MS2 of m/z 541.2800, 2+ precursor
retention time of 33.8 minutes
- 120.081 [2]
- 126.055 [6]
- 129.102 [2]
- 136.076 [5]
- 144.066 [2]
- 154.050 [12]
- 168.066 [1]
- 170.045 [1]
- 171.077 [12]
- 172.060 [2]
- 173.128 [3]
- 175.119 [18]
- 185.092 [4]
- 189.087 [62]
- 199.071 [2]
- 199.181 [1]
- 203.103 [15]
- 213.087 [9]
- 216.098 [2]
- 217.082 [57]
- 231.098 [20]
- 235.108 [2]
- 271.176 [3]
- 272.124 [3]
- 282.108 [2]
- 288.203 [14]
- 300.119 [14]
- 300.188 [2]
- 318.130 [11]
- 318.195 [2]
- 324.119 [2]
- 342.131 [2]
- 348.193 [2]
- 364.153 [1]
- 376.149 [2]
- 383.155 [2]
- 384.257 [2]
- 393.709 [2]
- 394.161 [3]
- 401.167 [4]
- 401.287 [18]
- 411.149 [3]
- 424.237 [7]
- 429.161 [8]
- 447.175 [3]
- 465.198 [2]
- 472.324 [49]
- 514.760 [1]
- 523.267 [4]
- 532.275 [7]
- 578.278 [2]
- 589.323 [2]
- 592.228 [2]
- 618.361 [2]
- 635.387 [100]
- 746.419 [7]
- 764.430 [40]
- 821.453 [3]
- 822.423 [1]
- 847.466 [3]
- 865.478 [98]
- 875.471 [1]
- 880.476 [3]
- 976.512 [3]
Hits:
#1 SETEYALLR (prob. 99%)
Elemental formula: C47H76N12O17
Precursor error: +0.3 ppm
Fragment matches: 136.076 -> imm(Y), 175.119 -> y1+, 189.087 -> a2+, 199.071 -> b2-H2O+, 203.103 -> ET-CO internal, 213.087 -> ET-H2O internal, 217.082 -> b2+, 231.098 -> ET internal, 235.108 -> YA internal, 271.176 -> y2-NH3+, 288.203 -> y2+, 300.119 -> b3-H2O+, 318.130 -> b3+, 318.195 -> y5++, 348.193 -> YAL internal, 364.153 -> EYA internal, 376.149 -> TEY-H2O internal, 384.257 -> y3-NH3+, 394.161 -> TEY internal, 401.287 -> y3+, 424.237 -> y7-H2O++, 429.161 -> b4-H2O+, 447.175 -> b4+, 465.198 -> TEYA internal, 472.324 -> y4+, 532.275 -> precursor-H2O++, 592.228 -> b5-H2O+, 618.361 -> y5-NH3+, 635.387 -> y5+, 746.419 -> y6-H2O+, 764.430 -> y6+, 847.466 -> y7-H2O+, 865.478 -> y7+, 976.512 -> y8-H2O+

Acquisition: Sample details: run type: standard. The fragments were produced by HCD. The sample consists of synthetic peptides.